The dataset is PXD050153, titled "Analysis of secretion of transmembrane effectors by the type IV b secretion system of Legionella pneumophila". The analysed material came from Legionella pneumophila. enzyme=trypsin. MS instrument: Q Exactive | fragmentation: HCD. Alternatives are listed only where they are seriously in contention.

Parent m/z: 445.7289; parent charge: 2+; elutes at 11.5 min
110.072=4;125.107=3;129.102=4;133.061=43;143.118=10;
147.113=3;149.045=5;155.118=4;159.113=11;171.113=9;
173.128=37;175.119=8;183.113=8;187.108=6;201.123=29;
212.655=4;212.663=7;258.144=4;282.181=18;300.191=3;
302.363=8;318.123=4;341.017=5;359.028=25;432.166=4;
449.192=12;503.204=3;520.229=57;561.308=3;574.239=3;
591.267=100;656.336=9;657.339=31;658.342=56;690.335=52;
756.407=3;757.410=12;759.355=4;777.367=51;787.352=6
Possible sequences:
* LSVAANC(+57.02)R | 99%
Mods: carbamidomethylation on C7
Precursor mass error: -0.8 ppm
Share of listed intensity explained: 65%
Bonds covered: 6 of 7
Precursor neutral mass: 889.443 Da
Stretches of unproven order: N6-C7
Annotation: 591.267 -> y5, 520.229 -> y4, 690.335 -> y6, 777.367 -> y7, 173.128 -> a2, 201.123 -> b2, 282.181 -> b3-H2O, 449.192 -> y3, 159.113 -> SV-CO internal, 143.118 -> VA-CO internal, 171.113 -> VA internal, 175.119 -> y1, 183.113 -> b2-H2O, 187.108 -> SV internal, 318.123 -> y2-NH3, 432.166 -> y3-NH3, 258.144 -> SVA internal, 759.355 -> y7-H2O, 574.239 -> y5-NH3, 300.191 -> b3, 503.204 -> y4-NH3